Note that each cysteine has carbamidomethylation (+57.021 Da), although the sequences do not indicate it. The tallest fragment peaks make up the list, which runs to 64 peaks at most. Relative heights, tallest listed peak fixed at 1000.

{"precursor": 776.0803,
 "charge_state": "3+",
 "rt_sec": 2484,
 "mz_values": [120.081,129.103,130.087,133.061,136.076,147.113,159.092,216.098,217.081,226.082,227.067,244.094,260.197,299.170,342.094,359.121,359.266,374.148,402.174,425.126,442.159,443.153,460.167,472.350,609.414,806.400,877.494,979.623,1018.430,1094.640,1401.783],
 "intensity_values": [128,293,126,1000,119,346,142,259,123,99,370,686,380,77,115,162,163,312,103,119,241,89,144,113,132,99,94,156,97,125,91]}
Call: DQDTLSQHGIHDGLTVHLVIK - 99%
Modified residues: none
Formula: C101H164N30O33
Calculated monoisotopic mass: 2325.2077 Da
Error: +4.9 ppm
Cleavages seen: 11 of 20
Taxon: Homo sapiens
Interpreted peaks: y1-H2O 129.10, y1-NH3 130.09, y1 147.11, a2 216.10, internal DT 217.08, b2-H2O 226.08, b2-NH3 227.07, b2 244.09, y2 260.20, b3-NH3 342.09, b3 359.12, y3 359.27, b4-H2O 442.16, b4 460.17, y4 472.35, y5 609.41, y16(2+) 877.49, y9 979.62, y10 1094.64

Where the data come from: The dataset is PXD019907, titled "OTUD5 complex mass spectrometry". Sample species: Homo sapiens. Nuclear extracts of stable Flag-OTUD5 Hep3B cells; anti-Flag M2 bead immunoprecipitation; LC-MS/MS on Q Exactive HF (75 min gradient). Sample conditions: strain: Hep3B; material: nuclear extract; genotype: stable Flag-OTUD5 overexpression; treatment: bait: Flag-OTUD5; medium: DMEM with 10% FBS; extract: anti-Flag M2 immunoprecipitation. The protein sample was treated with trypsin for digestion. Mass spectrometer Q Exactive HF, fragmentation HCD.